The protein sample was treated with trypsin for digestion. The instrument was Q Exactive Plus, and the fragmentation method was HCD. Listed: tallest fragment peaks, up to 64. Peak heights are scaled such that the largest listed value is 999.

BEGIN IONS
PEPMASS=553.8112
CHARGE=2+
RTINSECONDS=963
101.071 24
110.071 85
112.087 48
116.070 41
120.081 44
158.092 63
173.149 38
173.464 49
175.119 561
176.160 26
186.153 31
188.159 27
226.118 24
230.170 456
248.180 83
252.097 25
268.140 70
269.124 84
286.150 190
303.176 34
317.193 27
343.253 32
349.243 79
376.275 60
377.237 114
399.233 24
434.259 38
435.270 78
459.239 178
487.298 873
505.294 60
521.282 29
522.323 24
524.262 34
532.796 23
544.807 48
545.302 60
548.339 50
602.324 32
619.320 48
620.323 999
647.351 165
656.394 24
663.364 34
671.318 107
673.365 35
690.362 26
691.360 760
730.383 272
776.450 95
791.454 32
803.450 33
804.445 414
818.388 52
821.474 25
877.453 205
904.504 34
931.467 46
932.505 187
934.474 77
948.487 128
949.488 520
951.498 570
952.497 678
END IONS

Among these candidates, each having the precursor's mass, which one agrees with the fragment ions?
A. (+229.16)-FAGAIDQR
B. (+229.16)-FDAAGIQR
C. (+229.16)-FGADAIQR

C

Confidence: very high, 99%
Matched peaks:
- 175.119: y1
- 303.176: y2
- 487.298: y4
- 602.324: y5
- 673.365: y6
- 730.383: y7
- 377.237: b1
- 434.259: b2
- 505.294: b3
- 620.323: b4
- 691.360: b5
- 804.445: b6
- 932.505: b7
- 158.092: y1-NH3
- 286.150: y2-NH3
- 399.233: y3-NH3
- 349.243: a1
- 663.364: a5
- 776.450: a6
- 904.504: a7
- 544.807: parent-H2O++
- 545.302: parent-NH3++
- 101.071: immonium Q
- 112.087: immonium R-NH3
- 120.081: immonium F
- 230.170: whole tag